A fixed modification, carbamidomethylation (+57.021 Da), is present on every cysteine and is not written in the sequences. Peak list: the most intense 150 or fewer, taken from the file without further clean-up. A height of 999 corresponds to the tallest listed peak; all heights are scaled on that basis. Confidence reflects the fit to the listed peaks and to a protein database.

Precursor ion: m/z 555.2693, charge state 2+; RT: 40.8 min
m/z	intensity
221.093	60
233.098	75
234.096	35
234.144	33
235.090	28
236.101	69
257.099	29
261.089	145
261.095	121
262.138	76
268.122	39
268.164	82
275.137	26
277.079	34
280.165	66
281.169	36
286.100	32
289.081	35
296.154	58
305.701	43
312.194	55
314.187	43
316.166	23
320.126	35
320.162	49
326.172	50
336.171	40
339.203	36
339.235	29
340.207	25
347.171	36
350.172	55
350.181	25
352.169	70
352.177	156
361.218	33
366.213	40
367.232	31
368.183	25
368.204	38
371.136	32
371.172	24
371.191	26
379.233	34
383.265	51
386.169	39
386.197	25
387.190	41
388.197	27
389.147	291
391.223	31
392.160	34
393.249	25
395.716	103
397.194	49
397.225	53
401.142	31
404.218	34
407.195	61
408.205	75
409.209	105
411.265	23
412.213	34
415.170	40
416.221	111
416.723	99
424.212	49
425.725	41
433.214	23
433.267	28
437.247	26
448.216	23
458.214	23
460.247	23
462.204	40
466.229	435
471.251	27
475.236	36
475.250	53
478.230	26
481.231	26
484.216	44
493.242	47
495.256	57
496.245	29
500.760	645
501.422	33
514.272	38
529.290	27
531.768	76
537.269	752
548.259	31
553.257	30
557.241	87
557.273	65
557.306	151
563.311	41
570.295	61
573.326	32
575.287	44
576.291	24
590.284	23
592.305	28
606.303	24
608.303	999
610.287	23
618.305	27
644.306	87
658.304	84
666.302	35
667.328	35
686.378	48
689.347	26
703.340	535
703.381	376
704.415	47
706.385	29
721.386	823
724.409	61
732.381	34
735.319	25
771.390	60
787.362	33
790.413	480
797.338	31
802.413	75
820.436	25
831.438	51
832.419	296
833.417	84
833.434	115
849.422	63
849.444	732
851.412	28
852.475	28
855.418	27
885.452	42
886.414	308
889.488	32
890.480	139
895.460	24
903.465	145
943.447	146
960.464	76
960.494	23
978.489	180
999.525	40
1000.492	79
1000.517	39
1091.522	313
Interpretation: MEQLAAGFDK
ID confidence: 99%
Error: +1.6 ppm | Protein's organism: Flavobacterium johnsoniae | Stretches of unproven order: D9-K10
Annotation: 233.098 is a2, 261.089 is b2, 262.138 is y2, 320.126 is GFD internal, 347.171 is AAGF internal, 371.136 is b3-H2O, 371.191 is EQL internal, 389.147 is b3, 409.209 is y3, 416.221 is y8-H2O^2, 416.723 is y8-H2O^2 M+1, 448.216 is y4-H2O, 466.229 is y4, 481.231 is y9-NH3^2, 484.216 is b4-H2O, 537.269 is y5, 608.303 is y6, 644.306 is b6, 703.381 is y7-H2O, 721.386 is y7, 831.438 is y8-H2O, 832.419 is y8-NH3, 833.417 is y8-NH3 M+1, 849.444 is y8, 978.489 is y9
Likely also present: GYVSPICVSK, 2+, precursor 555.29. Ions: 221.093 is b2, 234.144 is y2, 320.162 is b3, 407.195 is b4, 493.242 is y4, 790.413 is y7

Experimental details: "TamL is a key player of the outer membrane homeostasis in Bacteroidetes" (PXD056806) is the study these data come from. Biological source: Flavobacterium johnsoniae. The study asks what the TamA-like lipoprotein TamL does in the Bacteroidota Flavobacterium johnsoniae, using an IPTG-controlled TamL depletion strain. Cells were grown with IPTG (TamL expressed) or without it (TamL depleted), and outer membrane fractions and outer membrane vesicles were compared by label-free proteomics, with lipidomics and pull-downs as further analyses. Sample conditions: medium: CYE medium. Proteins were cut into peptides with trypsin. Instrument | timsTOF Pro.